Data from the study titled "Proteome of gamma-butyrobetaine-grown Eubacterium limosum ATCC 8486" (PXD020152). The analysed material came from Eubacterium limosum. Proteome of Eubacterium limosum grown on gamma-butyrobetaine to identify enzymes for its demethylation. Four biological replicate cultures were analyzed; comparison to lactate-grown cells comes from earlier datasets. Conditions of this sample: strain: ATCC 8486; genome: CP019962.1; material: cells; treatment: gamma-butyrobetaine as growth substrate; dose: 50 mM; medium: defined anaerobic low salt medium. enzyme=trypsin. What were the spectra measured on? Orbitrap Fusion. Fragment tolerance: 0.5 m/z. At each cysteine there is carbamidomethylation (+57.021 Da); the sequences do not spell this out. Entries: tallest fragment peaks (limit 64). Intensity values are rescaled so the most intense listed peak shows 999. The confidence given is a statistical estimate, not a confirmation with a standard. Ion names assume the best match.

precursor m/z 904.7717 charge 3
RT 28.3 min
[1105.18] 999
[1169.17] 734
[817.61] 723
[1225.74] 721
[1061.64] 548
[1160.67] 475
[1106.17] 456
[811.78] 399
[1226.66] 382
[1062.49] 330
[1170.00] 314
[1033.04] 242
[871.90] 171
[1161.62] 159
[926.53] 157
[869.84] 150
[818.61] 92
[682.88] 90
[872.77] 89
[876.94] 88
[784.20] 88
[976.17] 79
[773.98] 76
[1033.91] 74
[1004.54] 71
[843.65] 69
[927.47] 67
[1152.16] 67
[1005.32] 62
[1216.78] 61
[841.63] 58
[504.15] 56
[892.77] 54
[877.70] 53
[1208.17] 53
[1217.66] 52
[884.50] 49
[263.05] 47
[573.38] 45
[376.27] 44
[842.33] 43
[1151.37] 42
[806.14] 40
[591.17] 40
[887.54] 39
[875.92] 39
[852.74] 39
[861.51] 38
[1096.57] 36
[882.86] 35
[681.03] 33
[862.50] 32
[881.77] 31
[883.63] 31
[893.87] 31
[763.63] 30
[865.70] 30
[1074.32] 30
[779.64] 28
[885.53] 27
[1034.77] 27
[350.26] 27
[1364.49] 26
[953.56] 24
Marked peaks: {"682.88": "y11^2", "784.20": "y13^2 +SD", "841.63": "y14^2 +D", "876.94": "y15^2 +A", "926.53": "y16^2 +V", "976.17": "y17^2 +V", "1004.54": "y18^2 +G", "1033.04": "y19^2 +G", "1061.64": "y20^2 +G", "1105.18": "y21^2 +S", "1169.17": "y22^2 +Q", "1225.74": "y23^2 +I", "817.61": "y23^3", "871.90": "y24^3 +Y", "263.05": "b2 +VY", "376.27": "b3 +I", "504.15": "b4 +Q", "591.17": "b5 +S", "861.51": "b9"}
Rank 1: VYIQSGGGVVADSDPEKEYQESINK
Posterior probability: 0.99
Formula: C117H182N30O44; Error: +0.2 ppm; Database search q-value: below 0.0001; Organism: Eubacterium limosum